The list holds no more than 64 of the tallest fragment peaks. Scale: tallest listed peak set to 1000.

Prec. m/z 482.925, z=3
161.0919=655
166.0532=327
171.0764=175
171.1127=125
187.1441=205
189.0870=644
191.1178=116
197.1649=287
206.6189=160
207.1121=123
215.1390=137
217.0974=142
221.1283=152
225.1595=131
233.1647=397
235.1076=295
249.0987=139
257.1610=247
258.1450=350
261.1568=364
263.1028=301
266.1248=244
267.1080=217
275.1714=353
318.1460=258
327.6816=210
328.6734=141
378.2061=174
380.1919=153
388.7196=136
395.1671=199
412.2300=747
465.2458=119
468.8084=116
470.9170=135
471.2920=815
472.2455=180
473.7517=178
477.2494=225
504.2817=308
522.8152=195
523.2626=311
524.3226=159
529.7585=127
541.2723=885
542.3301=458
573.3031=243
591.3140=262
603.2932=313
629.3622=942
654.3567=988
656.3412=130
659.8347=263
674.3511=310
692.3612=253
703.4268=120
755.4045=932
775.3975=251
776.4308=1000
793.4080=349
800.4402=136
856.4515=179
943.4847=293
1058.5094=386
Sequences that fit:
#1 KLFDSTTLEHQK | 0.99
Elemental formula: C64H103N17O21; Theoretical neutral mass: 1445.7514 Da; Intensity explained: 64%; Bond coverage: 10 of 11; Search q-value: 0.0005; Protein: Eukaryotic translation initiation factor 3 subunit I (EIF3I, Q13347); Protein positions: 213-224; Species: Homo sapiens; Order not fixed by the main ion series: Q11-K12
Matched peaks:
y2+ +QK	275.1714
y3+ +H	412.2300
y3++	206.6189
y4+ +E	541.2723
y5+ +L	654.3567
y5++	327.6816
y6+ +T	755.4045
y6++	378.2061
y7+ +T	856.4515
y8+ +S	943.4847
y8++	472.2455
y9+ +D	1058.5094
y9++	529.7585
y10++ +F	603.2932
y11++ +L	659.8347
b4+	504.2817
b5+ +S	591.3140
b6+ +T	692.3612
b7+ +T	793.4080
y2-H2O+	257.1610
y2-NH3+	258.1450
y4-H2O+	523.2626
b2-NH3+	225.1595
b5-H2O+	573.3031
b6-H2O+	674.3511
b7-H2O+	775.3975
prec-NH3+++	477.2494
int ST-CO	161.0919
int ST-H2O	171.0764
int TL-CO	187.1441
int ST	189.0870
int TL	215.1390
int FD-CO	235.1076
int EH-H2O	249.0987
int FD	263.1028
int HQ	266.1248
int EH	267.1080
int LEH	380.1919
int EHQ	395.1671

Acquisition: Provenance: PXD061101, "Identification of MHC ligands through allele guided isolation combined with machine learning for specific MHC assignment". Sample source (organism): Homo sapiens. Recorded for this sample: strain: LP-1; material: cell line MHC class I immunopeptides; extract: 35% acetonitrile C18 elution. No digest: the peptides were measured without adding a protease. The instrument in this experiment was Q Exactive; ions were fragmented by HCD.